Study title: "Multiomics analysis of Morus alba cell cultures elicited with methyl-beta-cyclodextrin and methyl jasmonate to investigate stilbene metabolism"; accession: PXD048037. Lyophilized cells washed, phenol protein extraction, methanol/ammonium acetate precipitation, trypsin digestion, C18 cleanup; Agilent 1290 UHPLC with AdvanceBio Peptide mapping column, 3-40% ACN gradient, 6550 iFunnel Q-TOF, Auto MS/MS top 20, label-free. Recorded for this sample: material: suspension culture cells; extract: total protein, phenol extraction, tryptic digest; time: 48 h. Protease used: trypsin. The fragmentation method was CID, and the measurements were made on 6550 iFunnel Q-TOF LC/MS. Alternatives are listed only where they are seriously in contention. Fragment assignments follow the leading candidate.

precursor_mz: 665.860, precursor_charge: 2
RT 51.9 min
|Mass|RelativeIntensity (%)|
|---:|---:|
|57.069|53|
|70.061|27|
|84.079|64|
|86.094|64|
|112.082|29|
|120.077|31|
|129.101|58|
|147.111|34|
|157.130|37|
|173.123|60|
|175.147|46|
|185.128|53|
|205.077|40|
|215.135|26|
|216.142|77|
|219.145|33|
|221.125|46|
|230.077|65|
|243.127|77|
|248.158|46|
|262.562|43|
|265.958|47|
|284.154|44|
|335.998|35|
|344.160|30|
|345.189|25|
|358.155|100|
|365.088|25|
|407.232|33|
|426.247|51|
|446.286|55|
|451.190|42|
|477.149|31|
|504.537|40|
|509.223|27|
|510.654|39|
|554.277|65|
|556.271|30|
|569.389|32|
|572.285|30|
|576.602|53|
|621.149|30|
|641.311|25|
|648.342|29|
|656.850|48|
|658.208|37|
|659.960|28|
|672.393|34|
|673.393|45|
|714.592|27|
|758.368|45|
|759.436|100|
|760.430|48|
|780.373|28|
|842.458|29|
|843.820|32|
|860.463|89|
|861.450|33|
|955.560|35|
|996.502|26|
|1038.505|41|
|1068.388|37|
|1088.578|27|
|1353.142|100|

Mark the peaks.
147.111 (y_1 +K) | 248.158 (y_2 +T) | 446.286 (y_4 +VV) | 672.393 (y_6 +PE) | 759.436 (y_7 +S) | 860.463 (y_8 +T) | 1088.578 (y_10 +DL) | 243.127 (b_2 +EL) | 358.155 (b_3 +D) | 572.285 (b_5 +LT) | 129.101 (y_1-18) | 842.458 (y_8-18) | 955.560 (y_9-18) | 554.277 (b_5-18) | 641.311 (b_6-18) | 215.135 (a_2) | 656.850 (parent-18^2+) | 84.079 (immonium K-17) | 86.094 (immonium L/I)

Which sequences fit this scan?
ELDLTSPEVVTK
Est. probability: 99%

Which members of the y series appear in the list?
y1, y2, y4, y6, y7, y8 and y10.

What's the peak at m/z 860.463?
The signal at m/z 860.463 corresponds to y_8, namely the last 8 residues (TSPEVVTK), charge 1+.

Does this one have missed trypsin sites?
Count: 0.